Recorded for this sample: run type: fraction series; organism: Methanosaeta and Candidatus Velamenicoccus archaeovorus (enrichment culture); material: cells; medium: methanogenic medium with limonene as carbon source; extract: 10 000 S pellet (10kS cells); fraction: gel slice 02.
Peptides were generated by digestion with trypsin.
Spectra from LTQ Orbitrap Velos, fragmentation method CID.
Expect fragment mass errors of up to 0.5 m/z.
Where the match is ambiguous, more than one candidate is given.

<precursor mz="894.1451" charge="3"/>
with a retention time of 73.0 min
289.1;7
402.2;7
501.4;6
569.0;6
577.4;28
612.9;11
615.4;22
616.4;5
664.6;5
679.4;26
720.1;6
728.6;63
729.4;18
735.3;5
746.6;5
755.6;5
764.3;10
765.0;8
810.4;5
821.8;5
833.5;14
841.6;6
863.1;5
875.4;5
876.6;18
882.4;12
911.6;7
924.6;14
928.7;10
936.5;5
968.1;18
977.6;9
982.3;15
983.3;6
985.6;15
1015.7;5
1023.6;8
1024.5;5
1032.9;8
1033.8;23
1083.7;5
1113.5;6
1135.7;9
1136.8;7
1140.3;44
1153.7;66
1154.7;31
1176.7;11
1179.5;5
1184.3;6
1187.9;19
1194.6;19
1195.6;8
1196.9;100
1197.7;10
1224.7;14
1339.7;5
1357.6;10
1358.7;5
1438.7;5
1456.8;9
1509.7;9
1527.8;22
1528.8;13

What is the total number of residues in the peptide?
The peptide has 25 residues.

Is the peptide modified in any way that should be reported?
No, there is none to report.

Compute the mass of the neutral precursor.
Applying (m/z − 1.00728) × 3 yields 2679.413 Da.

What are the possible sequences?
* VTITTTTDPTYYVAPAGSLINVLNR (prob. 99%)

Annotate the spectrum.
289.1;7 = y2
402.2;7 = y3
501.4;6 = y4
569.0;6 = ?
577.4;28 = y11^2+
612.9;11 = y12^2+
615.4;22 = y5
616.4;5 = y5 M+1
664.6;5 = ?
679.4;26 = b12^2+
720.1;6 = b13-H2O^2+
728.6;63 = y6
729.4;18 = y6 M+1
735.3;5 = ?
746.6;5 = ?
755.6;5 = b14-H2O^2+
764.3;10 = b14^2+
765.0;8 = ?
810.4;5 = ?
821.8;5 = ?
833.5;14 = b8
841.6;6 = y7
863.1;5 = ?
875.4;5 = ?
876.6;18 = ?
882.4;12 = ?
911.6;7 = ?
924.6;14 = y17^2+
928.7;10 = y8
936.5;5 = ?
968.1;18 = b19-H2O^2+
977.6;9 = ?
982.3;15 = y18^2+
983.3;6 = ?
985.6;15 = y9
1015.7;5 = ?
1023.6;8 = y19-H2O^2+
1024.5;5 = ?
1032.9;8 = y19^2+
1033.8;23 = b20^2+
1083.7;5 = ?
1113.5;6 = ?
1135.7;9 = y11-H2O
1136.8;7 = y11-H2O M+1
1140.3;44 = b22^2+
1153.7;66 = y11
1154.7;31 = y11 M+1
1176.7;11 = b11-H2O
1179.5;5 = ?
1184.3;6 = y22^2+
1187.9;19 = b23-H2O^2+
1194.6;19 = b11
1195.6;8 = b11 M+1
1196.9;100 = b23^2+
1197.7;10 = ?
1224.7;14 = y12
1339.7;5 = b12-H2O
1357.6;10 = b12
1358.7;5 = b12 M+1
1438.7;5 = b13-H2O
1456.8;9 = b13
1509.7;9 = b14-H2O
1527.8;22 = b14
1528.8;13 = b14 M+1